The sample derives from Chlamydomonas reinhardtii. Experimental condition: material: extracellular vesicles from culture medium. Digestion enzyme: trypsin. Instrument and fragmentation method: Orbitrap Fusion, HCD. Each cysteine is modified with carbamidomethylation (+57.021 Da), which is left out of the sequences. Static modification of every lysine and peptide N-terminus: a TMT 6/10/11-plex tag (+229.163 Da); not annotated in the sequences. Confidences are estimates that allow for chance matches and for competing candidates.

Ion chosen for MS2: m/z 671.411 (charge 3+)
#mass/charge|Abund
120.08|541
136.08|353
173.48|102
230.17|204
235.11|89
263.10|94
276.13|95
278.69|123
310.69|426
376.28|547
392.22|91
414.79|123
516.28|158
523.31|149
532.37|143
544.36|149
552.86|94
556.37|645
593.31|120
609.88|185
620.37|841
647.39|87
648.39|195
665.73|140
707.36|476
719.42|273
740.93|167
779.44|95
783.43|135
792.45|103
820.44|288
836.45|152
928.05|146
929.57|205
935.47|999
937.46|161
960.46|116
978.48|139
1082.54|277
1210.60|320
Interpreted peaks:
y1	376.28
y3	532.37
y4	647.39
b3++	414.79
b5++	552.86
b6++	609.88
b8++	740.93
precursor-NH3+++	665.73
immonium F	120.08
immonium Y	136.08
cleaved tag	230.17
Proposed sequence: KLQLYNFDGVK
Estimated probability: 0.99
PTMs: only the fixed ones; Backbone bonds with an ion: 6 of 10; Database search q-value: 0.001; From protein: Intraflagellar transport protein 122 homolog (IFT122, H9CTG6); Location: 394-404; Residues whose order the peaks leave open: K1-Q3, L4-Y5, G9-V10